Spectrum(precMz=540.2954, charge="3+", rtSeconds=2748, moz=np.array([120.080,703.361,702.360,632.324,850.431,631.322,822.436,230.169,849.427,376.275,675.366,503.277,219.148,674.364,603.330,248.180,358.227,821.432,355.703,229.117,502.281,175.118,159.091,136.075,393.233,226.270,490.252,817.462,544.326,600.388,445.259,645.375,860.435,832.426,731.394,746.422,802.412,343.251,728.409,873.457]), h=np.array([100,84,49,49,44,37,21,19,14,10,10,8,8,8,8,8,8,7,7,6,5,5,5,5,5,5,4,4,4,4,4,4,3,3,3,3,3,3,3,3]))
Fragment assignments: 175.118 [y1 +R] | 503.277 [y4 +AWA] | 632.324 [y5 +E] | 703.361 [y6 +A] | 802.412 [y7 +V] | 873.457 [y8 +A] | 343.251 [b1 +[TMT6plex]-L] | 544.326 [b3 +SN] | 645.375 [b4 +T] | 746.422 [b5 +T] | 817.462 [b6 +A] | 728.409 [b5-H2O] | 159.091 [imm W] | 230.169 [cleaved tag]
Best hit: [TMT6plex]-LSNTTAVAEAWAR, very high, 99%
Bonds covered: 9 of 12 | Precursor neutral mass: 1617.864 Da | Peptide ends: one end was not made by the enzyme

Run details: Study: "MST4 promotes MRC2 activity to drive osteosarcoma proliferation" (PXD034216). The sample material stems from Homo sapiens. Conditions of this sample: strain: SaOS-2; material: osteosarcoma cells; tmt mix: MST4 overexpression and empty vector control, three replicates each. The proteins had been digested by trypsin. Spectra were acquired by HCD fragmentation; the instrument was Orbitrap Fusion.